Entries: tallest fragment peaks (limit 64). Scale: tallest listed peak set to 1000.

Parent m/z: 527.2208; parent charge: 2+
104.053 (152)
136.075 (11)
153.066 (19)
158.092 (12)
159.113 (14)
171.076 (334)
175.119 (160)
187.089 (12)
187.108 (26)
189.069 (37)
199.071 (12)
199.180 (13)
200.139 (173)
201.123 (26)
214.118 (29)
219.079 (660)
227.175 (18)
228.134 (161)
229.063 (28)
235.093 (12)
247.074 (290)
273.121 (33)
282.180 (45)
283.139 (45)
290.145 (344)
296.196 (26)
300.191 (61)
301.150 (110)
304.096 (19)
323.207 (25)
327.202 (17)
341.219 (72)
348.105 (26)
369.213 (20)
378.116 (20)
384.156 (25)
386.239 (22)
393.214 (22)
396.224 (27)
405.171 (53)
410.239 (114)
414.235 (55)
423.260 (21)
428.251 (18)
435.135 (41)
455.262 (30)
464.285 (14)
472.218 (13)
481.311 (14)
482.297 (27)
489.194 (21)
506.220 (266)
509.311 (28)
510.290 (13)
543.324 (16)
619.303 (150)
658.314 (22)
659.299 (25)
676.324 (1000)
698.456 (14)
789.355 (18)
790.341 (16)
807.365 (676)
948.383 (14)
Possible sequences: {"DMMGLTDDR": "99%"}
Modifications: none | Elemental formula: C40H68N12O17S2 | Share of listed intensity explained: 71% | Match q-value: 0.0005 | Order taken from the database: D1-M2
Interpreted peaks: y6+ = 676.324, y7+ = 807.365, a2+ = 219.079, y2+ = 290.145, b2+ = 247.074, y4+ = 506.220, y1+ = 175.119, immonium M = 104.053, y5+ = 619.303, y5-H2O++ = 301.150, y3+ = 405.171, b4+ = 435.135, MG internal = 189.069, y2-NH3+ = 273.121, b2-H2O+ = 229.063, y6-NH3+ = 659.299, y6-H2O+ = 658.314, y4-NH3+ = 489.194, b3+ = 378.116, y7-H2O+ = 789.355, y7-NH3+ = 790.341, y1-NH3+ = 158.092

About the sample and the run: Protein digestion was performed with trypsin. MS instrument: Orbitrap Fusion Lumos.